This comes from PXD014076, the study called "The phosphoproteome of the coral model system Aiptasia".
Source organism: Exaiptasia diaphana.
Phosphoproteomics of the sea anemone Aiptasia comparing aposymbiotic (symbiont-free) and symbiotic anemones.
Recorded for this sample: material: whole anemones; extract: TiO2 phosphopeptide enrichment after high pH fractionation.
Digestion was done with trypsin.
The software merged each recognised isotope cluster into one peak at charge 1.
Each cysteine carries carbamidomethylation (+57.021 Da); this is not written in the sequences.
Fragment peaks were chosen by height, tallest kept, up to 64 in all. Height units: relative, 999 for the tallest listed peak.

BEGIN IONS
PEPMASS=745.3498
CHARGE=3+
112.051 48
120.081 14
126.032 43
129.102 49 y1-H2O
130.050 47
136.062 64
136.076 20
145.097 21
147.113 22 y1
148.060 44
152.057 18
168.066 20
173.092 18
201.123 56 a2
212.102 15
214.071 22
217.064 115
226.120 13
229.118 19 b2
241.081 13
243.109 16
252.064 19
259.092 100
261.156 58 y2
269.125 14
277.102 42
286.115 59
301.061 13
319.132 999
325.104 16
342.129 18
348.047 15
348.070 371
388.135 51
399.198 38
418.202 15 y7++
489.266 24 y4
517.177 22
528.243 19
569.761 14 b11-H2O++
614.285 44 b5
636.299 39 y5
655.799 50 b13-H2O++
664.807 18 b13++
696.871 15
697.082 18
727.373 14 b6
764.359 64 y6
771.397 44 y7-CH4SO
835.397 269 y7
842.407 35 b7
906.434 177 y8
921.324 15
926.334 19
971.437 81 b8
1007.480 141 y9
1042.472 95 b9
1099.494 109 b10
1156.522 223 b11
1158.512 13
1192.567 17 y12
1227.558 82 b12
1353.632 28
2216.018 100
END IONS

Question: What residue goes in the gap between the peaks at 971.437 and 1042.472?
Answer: A difference of 71.035 is observed; it matches alanine (A), residue mass 71.037.

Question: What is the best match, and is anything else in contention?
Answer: DLNDRLDEAGGATAAQM(ox)DLNK - confident

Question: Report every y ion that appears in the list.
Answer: y1, y2, y4, y5, y6, y7, y8, y9 and y12.

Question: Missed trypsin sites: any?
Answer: The peptide has 1, after R5.

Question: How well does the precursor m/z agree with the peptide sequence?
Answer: From the calculated m/z, 745.3500, an error of -0.2 ppm follows.

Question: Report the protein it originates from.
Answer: Myosin heavy chain (A0A913XA98), residues 1131 to 1151; number of other genes with the same peptide: 1.